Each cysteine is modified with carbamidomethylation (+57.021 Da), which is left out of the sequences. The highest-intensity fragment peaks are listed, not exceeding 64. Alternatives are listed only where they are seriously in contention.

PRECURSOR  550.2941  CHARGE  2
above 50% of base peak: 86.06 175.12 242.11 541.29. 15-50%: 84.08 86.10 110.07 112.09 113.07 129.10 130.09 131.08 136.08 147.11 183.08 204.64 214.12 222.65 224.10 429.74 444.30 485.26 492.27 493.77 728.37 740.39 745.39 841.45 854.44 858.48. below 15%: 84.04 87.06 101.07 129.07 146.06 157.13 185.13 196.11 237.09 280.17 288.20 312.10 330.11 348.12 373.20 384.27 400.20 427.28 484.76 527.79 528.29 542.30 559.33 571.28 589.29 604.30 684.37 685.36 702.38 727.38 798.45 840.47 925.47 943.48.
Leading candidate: (ac)-AQLGEDIRR
Reliability: 85%
Also possible: none in contention
Theoretical neutral mass: 1098.5782 Da
Intensity explained: 55%
Backbone bonds with an ion: 6 of 8
Source protein: TFG protein (Tfg, Q9Z1A1)
Organism: Mus musculus
Observed mass: 1098.574 Da
Order not fixed by the main ion series: G4-E5, I7-R8
Explained peaks: y1 175.12, y3 444.30, y4 559.33, y4++ 280.17, y6 745.39, y6++ 373.20, y7 858.48, y7++ 429.74, y8++ 493.77, b2 242.11, b8 925.47, y3-NH3 427.28, y4-NH3 542.30, y6-H2O 727.38, y6-NH3 728.37, y7-H2O 840.47, y7-NH3 841.45, y8-H2O++ 484.76, y8-NH3++ 485.26, b2-H2O 224.10, a1 86.06, a2 214.12, parent-H2O++ 541.29, Imm-E-H2O 84.04, Imm-L/I 86.10, Imm-Q 101.07, Imm-R-NH3 112.09

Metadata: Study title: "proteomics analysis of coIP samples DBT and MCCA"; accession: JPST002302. Source species: Mus musculus. Experimental condition: genotype: wild type; treatment: anti-MCCA antibody pull-down. The protein sample was treated with trypsin for digestion. MS instrument: Q Exactive | fragmentation: HCD.